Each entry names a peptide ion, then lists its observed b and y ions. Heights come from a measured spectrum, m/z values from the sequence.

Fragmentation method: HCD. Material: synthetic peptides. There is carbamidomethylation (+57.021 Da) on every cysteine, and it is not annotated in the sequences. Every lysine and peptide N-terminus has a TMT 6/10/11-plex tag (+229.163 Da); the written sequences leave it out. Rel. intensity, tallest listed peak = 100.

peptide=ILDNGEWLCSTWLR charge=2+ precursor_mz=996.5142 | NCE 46
175.119	97 y1+
288.203	15 y2+
343.254	100 b1+
456.338	33 b2+
474.282	16 y3+
571.365	73 b3+
575.330	9 y4+
662.362	10 y5+
685.408	20 b4+
742.430	30 b5+
822.393	8 y6+
871.472	84 b6+
935.477	4 y7+
1057.552	16 b7+
1121.556	8 y8+
1170.636	4 b8+
1307.620	3 y10+
1421.663	6 y11+

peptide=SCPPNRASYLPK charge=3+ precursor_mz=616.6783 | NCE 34
237.168	11 y2++
317.202	21 b1+
376.276	32 y1+
471.245	26 b6++
473.328	100 y2+
477.233	37 b2+
586.413	11 y3+
631.811	16 b9++
686.401	32 y10++
688.353	21 b10++
749.476	5 y4+
766.416	11 y11++
836.508	5 y5+

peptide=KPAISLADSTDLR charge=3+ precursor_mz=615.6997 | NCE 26
175.119	2 y1+
288.203	58 y2+
294.218	7 b1++
378.263	2 b3++
434.805	5 b4++
478.321	4 b5++
534.863	6 b6++
570.381	6 b7++
587.428	4 b1+
591.310	7 y5+
627.895	20 b8++
629.836	2 y12++
671.411	2 b9++
706.337	2 y6+
721.935	1 b10++
777.374	4 y7+
779.448	100 b11++
835.990	2 b12++
890.458	1 y8+
977.490	4 y9+
1258.664	3 y12+

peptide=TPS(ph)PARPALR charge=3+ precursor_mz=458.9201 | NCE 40
175.119	72 y1+
228.650	13 y4++
288.203	8 y2+
306.701	4 y5++
331.218	52 b1+
342.219	5 y6++
359.240	10 y3+
390.746	66 y7++
428.271	2 b2+
456.293	100 y4+

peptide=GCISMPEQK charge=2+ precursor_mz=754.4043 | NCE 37
287.192	13 b1+
365.718	2 y4++
376.276	28 y1+
447.222	45 b2+
504.334	29 y2+
560.306	26 b3+
633.377	5 y3+
647.338	73 b4+
730.430	100 y4+
778.379	51 b5+
861.470	17 y5+
875.432	2 b6+
948.502	27 y6+
1004.474	14 b7+
1061.586	7 y7+
1132.533	8 b8+
1221.617	4 y8+

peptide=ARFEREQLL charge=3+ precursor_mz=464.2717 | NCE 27
132.102	70 y1+
229.158	30 b2++
245.186	27 y2+
367.213	27 b4++
394.219	10 y6++
445.264	33 b5++
509.785	100 b6++
573.815	10 b7++
630.357	13 b8++
658.388	10 y5+
934.499	10 y7+

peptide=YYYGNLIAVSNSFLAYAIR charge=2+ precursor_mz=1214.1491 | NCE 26
175.119	30 y1+
288.203	6 y2+
359.240	12 y3+
393.234	52 b1+
522.303	11 y4+
556.297	54 b2+
593.341	12 y5+
706.425	8 y6+
719.360	49 b3+
776.382	16 b4+
853.493	8 y7+
890.425	32 b5+
940.525	5 y8+
1003.509	63 b6+
1054.568	16 y9+
1116.593	85 b7+
1141.600	81 y10+
1187.630	49 b8+
1240.668	36 y11+
1286.698	68 b9+
1311.706	100 y12+
1373.730	7 b10+
1424.790	54 y13+
1487.773	6 b11+
1537.874	14 y14+
1651.917	15 y15+
1708.938	35 y16+
1834.958	8 b14+
1872.001	23 y17+

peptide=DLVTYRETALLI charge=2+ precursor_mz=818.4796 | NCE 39
132.102	5 y1+
245.186	20 y2+
345.197	100 b1+
458.281	43 b2+
489.285	20 b6++
489.785	5 y8++
540.308	6 y9++
553.806	8 b7++
557.350	63 b3+
604.330	24 b8++
639.848	56 b9++
658.397	45 b4+
659.397	7 y6+
696.390	67 b10++
752.932	35 b11++
815.499	4 y7+
821.461	22 b5+
978.562	9 y8+
1079.609	14 y9+
1178.678	27 y10+
1207.652	3 b8+
1278.689	7 b9+
1291.762	36 y11+
1391.773	6 b10+